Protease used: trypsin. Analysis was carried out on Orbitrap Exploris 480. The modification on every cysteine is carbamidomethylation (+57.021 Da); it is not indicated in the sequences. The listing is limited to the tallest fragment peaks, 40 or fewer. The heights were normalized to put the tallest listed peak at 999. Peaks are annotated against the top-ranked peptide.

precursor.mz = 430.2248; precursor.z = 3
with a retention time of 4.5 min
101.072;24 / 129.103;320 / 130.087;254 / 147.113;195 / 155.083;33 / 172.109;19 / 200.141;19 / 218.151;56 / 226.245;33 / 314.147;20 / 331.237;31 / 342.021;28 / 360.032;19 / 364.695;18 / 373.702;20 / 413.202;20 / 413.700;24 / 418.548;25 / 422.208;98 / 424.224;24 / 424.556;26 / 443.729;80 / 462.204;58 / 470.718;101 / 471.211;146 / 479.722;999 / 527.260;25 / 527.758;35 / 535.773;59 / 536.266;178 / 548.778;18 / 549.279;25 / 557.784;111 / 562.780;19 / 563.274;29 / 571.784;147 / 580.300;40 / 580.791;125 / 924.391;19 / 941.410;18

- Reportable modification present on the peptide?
  No, none.

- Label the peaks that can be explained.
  [(101.072, "a1"), (129.103, "y1-H2O"), (130.087, "y1-NH3"), (147.113, "y1"), (172.109, "a2"), (200.141, "y2-H2O"), (218.151, "y2"), (331.237, "y3"), (364.695, "b6²⁺"), (413.202, "b7-H2O²⁺"), (413.700, "b7-NH3²⁺"), (422.208, "b7²⁺"), (424.224, "precursor-H2O³⁺"), (424.556, "precursor-NH3³⁺"), (470.718, "b8-H2O²⁺"), (471.211, "b8-NH3²⁺"), (479.722, "b8²⁺"), (527.260, "b9-H2O²⁺"), (536.266, "b9²⁺"), (562.780, "b10-H2O²⁺"), (563.274, "b10-NH3²⁺"), (571.784, "b10²⁺"), (941.410, "b8-NH3")]

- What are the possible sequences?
  QASRREDDIAK
Reliability: very strong

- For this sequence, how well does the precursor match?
  Calculated m/z 430.2250 implies an error of -0.4 ppm.